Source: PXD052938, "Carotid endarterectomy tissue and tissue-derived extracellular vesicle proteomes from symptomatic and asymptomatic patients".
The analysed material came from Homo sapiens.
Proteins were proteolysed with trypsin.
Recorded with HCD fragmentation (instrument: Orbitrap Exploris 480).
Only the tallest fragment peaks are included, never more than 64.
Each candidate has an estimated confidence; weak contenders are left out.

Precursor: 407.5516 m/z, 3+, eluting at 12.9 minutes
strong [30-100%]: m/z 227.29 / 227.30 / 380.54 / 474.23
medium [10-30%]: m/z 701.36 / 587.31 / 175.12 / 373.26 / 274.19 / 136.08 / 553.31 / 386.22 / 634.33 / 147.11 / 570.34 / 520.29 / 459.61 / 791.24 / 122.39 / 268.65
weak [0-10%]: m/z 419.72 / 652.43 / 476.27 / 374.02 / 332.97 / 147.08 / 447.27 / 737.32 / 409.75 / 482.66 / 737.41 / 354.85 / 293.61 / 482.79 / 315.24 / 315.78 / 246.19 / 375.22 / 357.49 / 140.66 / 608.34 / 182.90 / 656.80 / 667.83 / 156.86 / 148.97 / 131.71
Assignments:
| m/z | ion |
|---|---|
| 175.12 | y1 +R |
| 274.19 | y2 +V |
| 373.26 | y3 +V |
| 520.29 | y4 +M[Oxidation] |
| 634.33 | y5 +N |
| 474.23 | b4 |
| 587.31 | b5 +L |
| 701.36 | b6 +N |
| 570.34 | y5-CH4SO |
| 386.22 | prec-CH4SO 3+ |
Candidates:
1) RESTLNM[Oxidation]VVR	0.99
Modified residues: oxidation on M7 | Molecular formula: C49H89N17O17S | Mass error: -1.1 ppm | Intensity explained: 28% | Backbone bonds with an ion: 6 of 9 | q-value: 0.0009 | Organism: Homo sapiens | Neutral mass: 1219.633 Da